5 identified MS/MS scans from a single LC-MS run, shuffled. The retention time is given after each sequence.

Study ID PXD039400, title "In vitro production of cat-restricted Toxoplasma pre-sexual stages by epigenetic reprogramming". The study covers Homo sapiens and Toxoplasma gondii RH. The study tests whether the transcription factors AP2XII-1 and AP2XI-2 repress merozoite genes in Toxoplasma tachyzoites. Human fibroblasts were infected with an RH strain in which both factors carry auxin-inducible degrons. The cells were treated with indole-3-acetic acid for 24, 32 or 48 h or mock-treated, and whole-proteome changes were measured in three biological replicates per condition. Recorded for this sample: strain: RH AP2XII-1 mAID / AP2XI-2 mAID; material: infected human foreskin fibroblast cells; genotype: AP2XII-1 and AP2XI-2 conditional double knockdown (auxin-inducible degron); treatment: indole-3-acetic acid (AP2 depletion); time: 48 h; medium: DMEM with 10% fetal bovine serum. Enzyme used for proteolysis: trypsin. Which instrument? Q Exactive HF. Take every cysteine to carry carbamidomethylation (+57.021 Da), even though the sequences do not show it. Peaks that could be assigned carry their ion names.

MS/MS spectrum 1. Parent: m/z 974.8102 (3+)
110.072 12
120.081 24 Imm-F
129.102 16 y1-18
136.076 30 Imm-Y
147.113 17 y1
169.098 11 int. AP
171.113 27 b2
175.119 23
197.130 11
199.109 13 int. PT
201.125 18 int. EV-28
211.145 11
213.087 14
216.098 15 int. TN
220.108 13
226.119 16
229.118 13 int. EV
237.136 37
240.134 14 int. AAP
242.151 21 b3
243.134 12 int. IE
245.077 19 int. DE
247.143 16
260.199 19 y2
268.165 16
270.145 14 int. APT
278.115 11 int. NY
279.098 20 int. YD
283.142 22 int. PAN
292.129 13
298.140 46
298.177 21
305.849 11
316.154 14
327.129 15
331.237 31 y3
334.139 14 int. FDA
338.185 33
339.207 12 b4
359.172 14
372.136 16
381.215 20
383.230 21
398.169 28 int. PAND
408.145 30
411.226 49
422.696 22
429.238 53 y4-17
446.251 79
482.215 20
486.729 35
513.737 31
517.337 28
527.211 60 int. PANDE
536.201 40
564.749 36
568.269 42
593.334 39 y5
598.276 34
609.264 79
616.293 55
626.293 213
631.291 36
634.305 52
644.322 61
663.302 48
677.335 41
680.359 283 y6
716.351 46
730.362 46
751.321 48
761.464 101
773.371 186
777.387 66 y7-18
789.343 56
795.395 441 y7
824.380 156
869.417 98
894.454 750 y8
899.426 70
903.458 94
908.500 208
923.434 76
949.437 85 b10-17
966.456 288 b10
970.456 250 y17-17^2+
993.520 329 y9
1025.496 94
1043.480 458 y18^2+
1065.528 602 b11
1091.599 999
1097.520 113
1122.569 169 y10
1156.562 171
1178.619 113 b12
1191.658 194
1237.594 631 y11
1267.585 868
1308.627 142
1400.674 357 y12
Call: VAAPTPANDEVIETNYDEVVDSFDALK [secure]
RT (min): 282.0

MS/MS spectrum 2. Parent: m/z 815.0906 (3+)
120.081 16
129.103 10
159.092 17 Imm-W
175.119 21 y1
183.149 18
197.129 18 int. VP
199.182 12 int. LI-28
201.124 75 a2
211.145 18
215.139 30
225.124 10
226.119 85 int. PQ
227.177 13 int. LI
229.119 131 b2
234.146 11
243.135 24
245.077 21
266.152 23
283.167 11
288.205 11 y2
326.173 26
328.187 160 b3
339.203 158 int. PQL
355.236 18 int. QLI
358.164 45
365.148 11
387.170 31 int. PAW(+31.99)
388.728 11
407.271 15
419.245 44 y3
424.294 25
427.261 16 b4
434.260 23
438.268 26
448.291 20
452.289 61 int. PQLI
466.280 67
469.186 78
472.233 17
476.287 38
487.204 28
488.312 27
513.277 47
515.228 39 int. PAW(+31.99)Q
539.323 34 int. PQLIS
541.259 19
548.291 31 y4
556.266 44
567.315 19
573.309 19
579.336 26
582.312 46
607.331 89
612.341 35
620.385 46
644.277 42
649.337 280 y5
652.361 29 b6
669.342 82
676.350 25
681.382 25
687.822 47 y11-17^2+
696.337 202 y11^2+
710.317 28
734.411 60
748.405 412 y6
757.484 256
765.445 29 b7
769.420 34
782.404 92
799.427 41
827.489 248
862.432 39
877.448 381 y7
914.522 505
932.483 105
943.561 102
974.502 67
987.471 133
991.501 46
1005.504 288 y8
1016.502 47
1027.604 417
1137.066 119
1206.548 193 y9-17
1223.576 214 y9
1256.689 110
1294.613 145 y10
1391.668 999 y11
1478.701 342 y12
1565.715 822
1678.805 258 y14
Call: DLVVPQLISSPAW(+31.99)QEVTEMLR [probable]
RT (min): 331.4

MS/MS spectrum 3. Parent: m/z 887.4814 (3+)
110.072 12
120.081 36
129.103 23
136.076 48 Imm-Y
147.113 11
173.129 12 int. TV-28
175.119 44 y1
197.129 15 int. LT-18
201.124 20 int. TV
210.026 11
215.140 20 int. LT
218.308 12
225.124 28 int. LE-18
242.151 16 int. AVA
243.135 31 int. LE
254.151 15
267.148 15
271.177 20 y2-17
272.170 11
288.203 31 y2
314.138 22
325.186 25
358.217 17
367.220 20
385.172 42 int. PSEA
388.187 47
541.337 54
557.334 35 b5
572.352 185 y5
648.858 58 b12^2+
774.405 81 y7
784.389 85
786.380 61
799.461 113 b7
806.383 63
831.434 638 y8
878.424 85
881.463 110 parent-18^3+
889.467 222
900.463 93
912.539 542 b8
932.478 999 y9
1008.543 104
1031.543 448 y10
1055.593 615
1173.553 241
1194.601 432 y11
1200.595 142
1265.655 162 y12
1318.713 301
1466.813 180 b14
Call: KDLTVLEIPSEAVAYVTGSN(+0.98)GQVLR [probable]
RT (min): 309.5

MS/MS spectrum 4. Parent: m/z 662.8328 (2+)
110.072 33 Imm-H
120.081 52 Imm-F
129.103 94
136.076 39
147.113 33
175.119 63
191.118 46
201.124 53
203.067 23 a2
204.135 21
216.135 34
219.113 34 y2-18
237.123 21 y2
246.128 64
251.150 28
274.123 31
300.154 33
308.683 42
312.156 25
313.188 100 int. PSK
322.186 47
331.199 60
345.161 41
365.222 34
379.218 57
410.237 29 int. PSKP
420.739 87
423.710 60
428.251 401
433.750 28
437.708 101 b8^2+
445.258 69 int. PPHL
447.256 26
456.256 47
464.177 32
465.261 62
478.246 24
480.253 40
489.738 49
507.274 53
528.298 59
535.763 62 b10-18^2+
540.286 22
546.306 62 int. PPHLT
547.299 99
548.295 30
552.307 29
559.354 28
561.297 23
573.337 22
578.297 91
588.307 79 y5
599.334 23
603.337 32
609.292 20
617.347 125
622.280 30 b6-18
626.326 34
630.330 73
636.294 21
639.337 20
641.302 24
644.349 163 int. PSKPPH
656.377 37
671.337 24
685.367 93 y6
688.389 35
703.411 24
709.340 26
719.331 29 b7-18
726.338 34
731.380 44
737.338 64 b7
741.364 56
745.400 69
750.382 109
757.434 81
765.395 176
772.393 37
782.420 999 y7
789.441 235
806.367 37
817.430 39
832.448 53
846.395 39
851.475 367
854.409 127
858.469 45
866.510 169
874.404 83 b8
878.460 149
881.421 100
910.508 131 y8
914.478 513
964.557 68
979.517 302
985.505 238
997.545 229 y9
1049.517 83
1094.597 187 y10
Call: DDPSKPPHLTAF [secure]
RT (min): 73.7

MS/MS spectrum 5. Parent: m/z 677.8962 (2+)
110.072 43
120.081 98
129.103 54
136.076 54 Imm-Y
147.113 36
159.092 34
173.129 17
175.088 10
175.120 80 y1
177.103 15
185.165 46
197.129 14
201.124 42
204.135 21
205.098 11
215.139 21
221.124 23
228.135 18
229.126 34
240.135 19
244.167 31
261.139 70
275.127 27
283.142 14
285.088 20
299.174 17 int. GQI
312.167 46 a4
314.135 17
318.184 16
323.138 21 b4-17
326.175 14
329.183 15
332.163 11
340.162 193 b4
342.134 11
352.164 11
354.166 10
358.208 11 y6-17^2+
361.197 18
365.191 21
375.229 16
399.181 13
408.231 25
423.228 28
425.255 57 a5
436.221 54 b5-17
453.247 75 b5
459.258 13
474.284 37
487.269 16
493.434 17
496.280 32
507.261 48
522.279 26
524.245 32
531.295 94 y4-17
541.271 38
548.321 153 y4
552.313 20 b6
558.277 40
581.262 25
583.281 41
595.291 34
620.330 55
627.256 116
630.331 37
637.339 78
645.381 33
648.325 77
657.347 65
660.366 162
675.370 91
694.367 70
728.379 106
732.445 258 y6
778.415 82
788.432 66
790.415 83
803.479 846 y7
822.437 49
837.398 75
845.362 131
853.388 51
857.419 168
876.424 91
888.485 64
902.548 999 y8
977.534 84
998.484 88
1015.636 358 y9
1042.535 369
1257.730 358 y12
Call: PGGQIVAALPYIR [secure]
RT (min): 159.4